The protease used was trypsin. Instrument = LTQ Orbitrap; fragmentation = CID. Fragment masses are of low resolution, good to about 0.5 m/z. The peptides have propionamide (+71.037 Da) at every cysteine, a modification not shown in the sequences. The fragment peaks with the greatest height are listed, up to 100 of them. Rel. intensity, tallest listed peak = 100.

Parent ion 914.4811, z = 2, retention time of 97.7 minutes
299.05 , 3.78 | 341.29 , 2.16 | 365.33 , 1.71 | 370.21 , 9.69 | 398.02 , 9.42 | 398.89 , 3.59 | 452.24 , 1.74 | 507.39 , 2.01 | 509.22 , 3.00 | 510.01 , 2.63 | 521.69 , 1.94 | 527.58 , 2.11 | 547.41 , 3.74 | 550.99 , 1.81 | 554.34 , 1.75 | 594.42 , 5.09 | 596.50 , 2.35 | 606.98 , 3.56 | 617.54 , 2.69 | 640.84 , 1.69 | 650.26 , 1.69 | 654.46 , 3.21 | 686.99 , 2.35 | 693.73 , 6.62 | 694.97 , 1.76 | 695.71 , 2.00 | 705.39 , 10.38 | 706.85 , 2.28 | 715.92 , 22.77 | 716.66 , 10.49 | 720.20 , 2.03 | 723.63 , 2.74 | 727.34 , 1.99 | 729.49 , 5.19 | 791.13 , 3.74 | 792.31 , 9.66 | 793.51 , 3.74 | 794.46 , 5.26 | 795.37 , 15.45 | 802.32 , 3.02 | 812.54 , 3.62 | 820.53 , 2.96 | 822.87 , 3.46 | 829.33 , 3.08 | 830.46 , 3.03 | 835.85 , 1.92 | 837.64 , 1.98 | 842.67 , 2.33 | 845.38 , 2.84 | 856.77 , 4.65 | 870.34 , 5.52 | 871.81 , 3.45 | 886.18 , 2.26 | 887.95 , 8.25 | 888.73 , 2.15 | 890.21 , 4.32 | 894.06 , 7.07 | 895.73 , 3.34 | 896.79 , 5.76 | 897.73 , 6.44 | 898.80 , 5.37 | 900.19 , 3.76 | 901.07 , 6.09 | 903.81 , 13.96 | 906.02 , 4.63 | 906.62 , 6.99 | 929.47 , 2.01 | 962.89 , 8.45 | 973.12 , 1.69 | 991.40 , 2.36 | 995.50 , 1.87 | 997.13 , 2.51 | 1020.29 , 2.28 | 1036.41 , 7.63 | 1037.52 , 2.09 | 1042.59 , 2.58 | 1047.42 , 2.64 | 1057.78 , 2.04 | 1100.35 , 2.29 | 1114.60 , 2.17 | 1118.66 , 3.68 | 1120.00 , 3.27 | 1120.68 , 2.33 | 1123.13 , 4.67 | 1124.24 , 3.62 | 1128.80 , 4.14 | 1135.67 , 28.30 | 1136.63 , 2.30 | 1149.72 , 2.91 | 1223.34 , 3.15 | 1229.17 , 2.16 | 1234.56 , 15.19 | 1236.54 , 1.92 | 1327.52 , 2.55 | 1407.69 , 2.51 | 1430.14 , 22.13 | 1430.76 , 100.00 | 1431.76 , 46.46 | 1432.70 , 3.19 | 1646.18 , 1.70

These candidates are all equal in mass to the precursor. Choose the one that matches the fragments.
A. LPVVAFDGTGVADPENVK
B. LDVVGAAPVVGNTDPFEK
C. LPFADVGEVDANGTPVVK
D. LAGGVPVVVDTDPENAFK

Option D, LAGGVPVVVDTDPENAFK.

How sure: confident, 99%
Ion assignments: y6+ at 705.39, y7+ +D at 820.53, y9+ +DT at 1036.41, y10+ +V at 1135.67, y11+ +V at 1234.56, y13+ +PV at 1430.76, y13++ at 715.92, b4+ at 299.05, b5+ +V at 398.02, b7+ +PV at 594.42, b9+ +VV at 792.31, y7-H2O+ at 802.32, a5+ at 370.21, b5+ iso1 at 398.89, y9+ iso1 at 1037.52, y10+ iso1 at 1136.63, y13+ iso1 at 1431.76